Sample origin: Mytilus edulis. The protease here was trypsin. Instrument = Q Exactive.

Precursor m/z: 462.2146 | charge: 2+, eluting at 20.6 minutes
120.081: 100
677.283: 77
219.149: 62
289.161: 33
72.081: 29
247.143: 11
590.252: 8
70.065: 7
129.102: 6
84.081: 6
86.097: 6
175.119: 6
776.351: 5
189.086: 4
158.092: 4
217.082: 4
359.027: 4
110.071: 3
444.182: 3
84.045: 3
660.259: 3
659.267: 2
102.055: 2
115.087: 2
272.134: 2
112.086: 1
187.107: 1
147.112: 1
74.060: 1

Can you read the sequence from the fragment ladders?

The precursor is at m/z 462.2146, its charge is 2+, and its neutral mass is 922.415 Da.

y ions in order from the C-terminus, measured from water plus a proton (19.018):
y1 175.119: +156.101 = R
y? 289.161: +114.042 = a gap consistent with N, or G + G
y? 590.252: +301.091 = a gap that may be D + W (this step gives no order)
y? 677.283: +87.031 = S
y? 776.351: +99.068 = V
Subtracting the last y ion from MH+: 147.07 = F

The steps fix FVS[301.091][114.042]R, where a mass stands for residues that they leave open.

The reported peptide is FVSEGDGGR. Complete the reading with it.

- EGD: calculated 301.091, observed 301.091
- GG: calculated 114.043, observed 114.042
Its calculated mass is 922.414 Da, and the precursor gives 922.415.

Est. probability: 0.99
Peaks accounted for:
- 120.08: immonium F
- 677.28: y7
- 219.15: a2
- 289.16: y3
- 72.08: immonium V
- 247.14: b2
- 590.25: y6
- 175.12: y1
- 776.35: y8
- 189.09: int. SE-CO
- 158.09: y1-NH3
- 217.08: int. SE
- 444.18: y5-NH3
- 84.05: immonium E-H2O
- 660.26: y7-NH3
- 659.27: y7-H2O
- 102.06: immonium E
- 272.13: y3-NH3
- 112.09: immonium R-NH3
- 187.11: int. VS